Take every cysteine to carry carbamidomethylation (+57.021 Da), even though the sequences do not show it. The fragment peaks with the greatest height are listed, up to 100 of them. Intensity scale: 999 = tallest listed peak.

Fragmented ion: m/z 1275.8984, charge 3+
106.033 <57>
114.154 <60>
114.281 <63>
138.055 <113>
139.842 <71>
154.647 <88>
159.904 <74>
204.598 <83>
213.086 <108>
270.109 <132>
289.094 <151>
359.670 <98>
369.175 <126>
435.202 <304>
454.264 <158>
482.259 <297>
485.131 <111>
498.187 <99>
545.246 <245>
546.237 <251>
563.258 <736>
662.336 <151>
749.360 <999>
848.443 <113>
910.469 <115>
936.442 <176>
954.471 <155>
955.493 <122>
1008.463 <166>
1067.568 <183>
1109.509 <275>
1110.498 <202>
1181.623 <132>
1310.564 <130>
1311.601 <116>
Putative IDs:
* LGPDVITEEINIDDEDSTTDTDGAAETCVSVQCQK (probable, 90%)
Modified residues: only the fixed ones; Theoretical neutral mass: 3824.6728 Da; Mass error: +0.1 ppm; Explained intensity: 66%; Bonds covered: 11 of 34; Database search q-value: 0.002; Order not fixed by the main ion series: L1-V5, I6-E9, I12-E26, C33-K35
Fragment matches:
- PD internal, 213.086
- GPD internal, 270.109
- GPDV internal, 369.175
- y3, 435.202
- a5, 454.264
- b5, 482.259
- y4-17, 546.237
- y4, 563.258
- y5, 662.336
- y6, 749.360
- y7, 848.443
- b9, 954.471
- y8, 1008.463
- b10, 1067.568
- y9, 1109.509
- b11, 1181.623

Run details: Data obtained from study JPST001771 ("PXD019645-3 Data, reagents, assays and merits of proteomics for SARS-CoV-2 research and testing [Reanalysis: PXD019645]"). Sample conditions: material: cells. The peptides result from digestion with trypsin. Spectrometer: Orbitrap Fusion Lumos.